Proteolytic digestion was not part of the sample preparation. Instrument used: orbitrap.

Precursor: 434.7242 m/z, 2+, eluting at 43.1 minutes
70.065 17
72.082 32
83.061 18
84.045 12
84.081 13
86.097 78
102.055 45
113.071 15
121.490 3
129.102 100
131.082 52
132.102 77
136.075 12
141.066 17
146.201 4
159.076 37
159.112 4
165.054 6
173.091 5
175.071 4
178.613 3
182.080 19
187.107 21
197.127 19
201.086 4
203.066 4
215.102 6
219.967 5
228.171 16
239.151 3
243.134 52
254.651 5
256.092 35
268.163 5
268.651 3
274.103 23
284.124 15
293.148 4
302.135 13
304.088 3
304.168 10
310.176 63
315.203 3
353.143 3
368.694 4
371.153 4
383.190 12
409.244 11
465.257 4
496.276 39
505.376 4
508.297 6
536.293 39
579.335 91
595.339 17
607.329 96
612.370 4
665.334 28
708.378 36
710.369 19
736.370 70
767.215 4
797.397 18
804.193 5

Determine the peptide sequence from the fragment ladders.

The precursor is at m/z 434.7242, its charge is 2+, and its neutral mass is 867.434 Da.

y-ion series, C-terminus onward, starting at 19.018 (water plus a proton):
y1 182.080: +163.062 = Y
y2 310.176: +128.096 = K
y3 409.244: +99.068 = V
y4 496.276: +87.032 = S
y5 595.339: +99.063 = V
y6 710.369: +115.030 = D
y7 797.397: +87.028 = S
Remaining mass between the last y ion and MH+: 71.04 = A

b ladder from the N-terminus, baseline proton = 1.007:
b2 159.076: +158.069 = a gap that may be A + S, or G + T (this step gives no order)
b3 274.103: +115.027 = D

The assignment is ASDVSVKY, and calculation gives its mass as 867.434 Da.

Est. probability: 99%
Annotation:
m/z 310.176: y2
m/z 131.082: a2
m/z 496.276: y4
m/z 159.076: b2
m/z 256.092: b3-H2O
m/z 72.082: immonium V
m/z 274.103: b3
m/z 182.080: y1
m/z 710.369: y6
m/z 797.397: y7
m/z 595.339: y5
m/z 141.066: b2-H2O
m/z 284.124: internal SDV-H2O
m/z 84.081: immonium K-NH3
m/z 302.135: internal SDV
m/z 136.075: immonium Y
m/z 409.244: y3
m/z 293.148: y2-NH3
m/z 315.203: internal SVK